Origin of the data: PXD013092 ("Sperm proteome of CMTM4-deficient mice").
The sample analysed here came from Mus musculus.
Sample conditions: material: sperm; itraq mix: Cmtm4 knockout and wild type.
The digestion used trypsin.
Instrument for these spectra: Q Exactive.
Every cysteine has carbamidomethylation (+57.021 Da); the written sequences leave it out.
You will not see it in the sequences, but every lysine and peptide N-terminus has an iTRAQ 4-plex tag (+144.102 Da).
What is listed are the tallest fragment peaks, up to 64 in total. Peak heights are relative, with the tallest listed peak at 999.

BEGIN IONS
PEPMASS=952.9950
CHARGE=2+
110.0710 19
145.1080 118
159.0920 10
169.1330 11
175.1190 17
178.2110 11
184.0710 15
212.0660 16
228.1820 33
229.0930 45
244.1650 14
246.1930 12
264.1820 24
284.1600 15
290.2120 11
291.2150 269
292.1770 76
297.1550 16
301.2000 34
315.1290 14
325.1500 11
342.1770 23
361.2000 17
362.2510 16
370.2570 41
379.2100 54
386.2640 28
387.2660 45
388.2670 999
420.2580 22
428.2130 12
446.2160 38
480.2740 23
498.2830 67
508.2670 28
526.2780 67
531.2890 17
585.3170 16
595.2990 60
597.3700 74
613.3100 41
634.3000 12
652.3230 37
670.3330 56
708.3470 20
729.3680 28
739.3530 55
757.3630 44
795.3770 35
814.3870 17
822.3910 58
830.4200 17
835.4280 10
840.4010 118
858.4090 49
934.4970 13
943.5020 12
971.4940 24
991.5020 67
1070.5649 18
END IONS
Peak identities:
291.2150 → y1+
388.2670 → y2+
835.4280 → y7+
934.4970 → y8+
292.1770 → b1+
379.2100 → b2+
526.2780 → b3+
613.3100 → b4+
670.3330 → b5+
757.3630 → b6+
858.4090 → b7+
971.4940 → b8+
1070.5649 → b9+
370.2570 → y2-H2O+
361.2000 → b2-H2O+
508.2670 → b3-H2O+
595.2990 → b4-H2O+
652.3230 → b5-H2O+
739.3530 → b6-H2O+
840.4010 → b7-H2O+
264.1820 → a1+
498.2830 → a3+
585.3170 → a4+
729.3680 → a6+
830.4200 → a7+
943.5020 → a8+
145.1080 → intact tag
Candidate sequences: {"FSFSGSTLVSSSADPK": "99%"}
Modifications: only the fixed ones
Error: -0.9 ppm
From protein: Neutral alpha-glucosidase AB (Ganab, Q8BHN3)
Position in protein: 865-880
Taxon: Mus musculus
Precursor neutral mass: 1903.975 Da
Residues whose order the peaks leave open: S10-D14